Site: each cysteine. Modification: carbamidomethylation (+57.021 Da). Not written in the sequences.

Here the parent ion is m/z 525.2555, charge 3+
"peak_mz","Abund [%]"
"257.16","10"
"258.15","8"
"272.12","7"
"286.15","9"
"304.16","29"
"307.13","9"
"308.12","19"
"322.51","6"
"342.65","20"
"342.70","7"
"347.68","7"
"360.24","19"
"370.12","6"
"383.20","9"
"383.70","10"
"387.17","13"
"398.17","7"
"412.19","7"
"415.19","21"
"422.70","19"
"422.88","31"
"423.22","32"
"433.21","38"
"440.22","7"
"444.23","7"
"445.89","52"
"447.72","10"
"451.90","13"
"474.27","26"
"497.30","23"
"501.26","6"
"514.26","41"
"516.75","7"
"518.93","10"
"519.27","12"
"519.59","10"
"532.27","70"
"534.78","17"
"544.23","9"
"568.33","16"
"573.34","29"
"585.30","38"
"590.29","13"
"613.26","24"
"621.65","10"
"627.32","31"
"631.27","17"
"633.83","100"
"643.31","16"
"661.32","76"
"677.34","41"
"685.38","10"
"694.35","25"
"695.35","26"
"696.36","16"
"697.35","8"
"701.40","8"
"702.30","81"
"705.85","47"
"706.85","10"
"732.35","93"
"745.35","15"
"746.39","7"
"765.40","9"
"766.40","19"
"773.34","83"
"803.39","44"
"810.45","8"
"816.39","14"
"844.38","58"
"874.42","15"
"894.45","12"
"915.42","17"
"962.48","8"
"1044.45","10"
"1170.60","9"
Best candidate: YGSPTEEELAHGKR
Chance of being right: 0.90
Formula: C67H104N20O24; Calculated monoisotopic mass: 1572.7532 Da; Share of listed intensity explained: 25%; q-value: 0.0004; Order not fixed by the main ion series: E8-L9, G12-R14
Assigned peaks: 308.12 is b3, 360.24 is y3, 387.17 is b4-18, 422.88 is y11(3+), 423.22 is y11(3+) isotope, 451.90 is y12(3+), 497.30 is y4, 519.59 is prec-17(3+), 534.78 is y9(2+), 568.33 is y5, 585.30 is y10(2+), 633.83 is y11(2+), 677.34 is y12(2+), 697.35 is y13-17(2+), 705.85 is y13(2+), 810.45 is y7

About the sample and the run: Organism: Myxococcus xanthus DK 1622. The sample: strain: DK1622 background; material: cells. The enzyme used for digestion was trypsin. The instrument in this experiment was Orbitrap Exploris 480; ions were fragmented by HCD.